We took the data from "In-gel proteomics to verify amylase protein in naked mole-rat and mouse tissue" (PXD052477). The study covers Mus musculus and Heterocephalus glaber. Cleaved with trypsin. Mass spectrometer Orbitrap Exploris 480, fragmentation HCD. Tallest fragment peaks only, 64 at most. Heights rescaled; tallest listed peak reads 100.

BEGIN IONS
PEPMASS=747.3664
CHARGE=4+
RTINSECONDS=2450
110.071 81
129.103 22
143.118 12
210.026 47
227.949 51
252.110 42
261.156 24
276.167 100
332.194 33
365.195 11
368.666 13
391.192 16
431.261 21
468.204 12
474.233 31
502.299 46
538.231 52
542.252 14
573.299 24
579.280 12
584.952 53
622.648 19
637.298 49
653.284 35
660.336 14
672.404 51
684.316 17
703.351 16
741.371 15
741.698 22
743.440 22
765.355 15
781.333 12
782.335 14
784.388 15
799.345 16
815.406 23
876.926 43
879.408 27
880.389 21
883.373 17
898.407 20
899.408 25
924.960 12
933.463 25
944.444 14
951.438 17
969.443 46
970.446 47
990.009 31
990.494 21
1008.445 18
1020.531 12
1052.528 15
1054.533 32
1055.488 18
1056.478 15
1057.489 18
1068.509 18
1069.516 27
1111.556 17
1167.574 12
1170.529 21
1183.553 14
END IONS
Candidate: HNLCGQTEEEKIRVDILENQVM(ox)DTR, 99%
Modifications: oxidation on M22 | Chemical formula: C122H204N38O45S2 | Error: +2.7 ppm | Bond coverage: 15 of 24 | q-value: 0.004 | Source protein: Glutathione S-transferase (LOC101705794, A0AAX6PK27) | Location: 86-110 | Measured neutral mass: 2985.436 Da | Stretches of unproven order: H1-N2, G5-Q6, T7-E8, E9-K11, I12-D15, T24-R25
Peaks accounted for: y2 (276.167) | imm H (110.071) | b15+++ (584.952) | y4 (538.231) | y5 (637.298) | b15++ (876.926) | b2 (252.110) | b6 (653.284) | b18++ (1054.533) | y4-CH4SO (474.233) | b17++ (990.009) | y7 (879.408) | b16++ (933.463) | y14+++ (573.299) | y7-CH4SO (815.406) | b16+++ (622.648) | y8 (1008.445) | b8 (883.373) | b19++ (1111.556) | b18+++ (703.351) | y3 (391.192) | y6 (765.355) | y17++ (1052.528) | b19+++ (741.371) | y8-CH4SO (944.444) | b17+++ (660.336) | b7-H2O++ (368.666) | b4 (468.204) | y19++ (1167.574) | b16-NH3++ (924.960) | b3 (365.195)